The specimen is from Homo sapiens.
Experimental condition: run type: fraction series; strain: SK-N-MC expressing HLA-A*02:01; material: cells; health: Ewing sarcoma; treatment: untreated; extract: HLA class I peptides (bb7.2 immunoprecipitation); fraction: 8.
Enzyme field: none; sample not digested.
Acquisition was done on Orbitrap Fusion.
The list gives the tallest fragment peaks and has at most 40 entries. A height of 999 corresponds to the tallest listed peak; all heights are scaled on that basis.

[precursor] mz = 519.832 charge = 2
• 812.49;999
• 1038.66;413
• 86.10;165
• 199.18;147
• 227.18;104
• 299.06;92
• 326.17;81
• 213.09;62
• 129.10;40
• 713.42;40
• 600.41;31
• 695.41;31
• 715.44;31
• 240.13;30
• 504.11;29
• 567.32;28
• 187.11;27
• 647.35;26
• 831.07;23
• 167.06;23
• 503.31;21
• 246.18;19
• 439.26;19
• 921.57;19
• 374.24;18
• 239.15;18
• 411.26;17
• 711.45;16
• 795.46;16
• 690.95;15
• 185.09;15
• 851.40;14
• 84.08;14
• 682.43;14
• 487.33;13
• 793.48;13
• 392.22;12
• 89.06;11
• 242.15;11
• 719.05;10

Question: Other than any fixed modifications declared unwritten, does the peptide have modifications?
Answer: No, none to report.

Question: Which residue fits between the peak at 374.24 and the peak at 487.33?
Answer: Observed difference: 113.09. Matching residue: leucine or isoleucine (L/I). Residue mass: 113.08.

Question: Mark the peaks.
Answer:
246.18,y2
374.24,y3
487.33,y4
600.41,y5
715.44,y6
812.49,y7
227.18,b2
439.26,b4
793.48,b7
921.57,b8
795.46,y7-17
199.18,a2
411.26,a4
1038.66,precursor
185.09,int. PD-28
213.09,int. PD
242.15,int. IQ
326.17,int. LPD
567.32,int. PDLIQ
695.41,int. PDLIQK
84.08,imm K-17
86.10,imm L/I

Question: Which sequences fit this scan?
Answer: LLPDLIQKV
Confidence: very strong
Not ruled out: -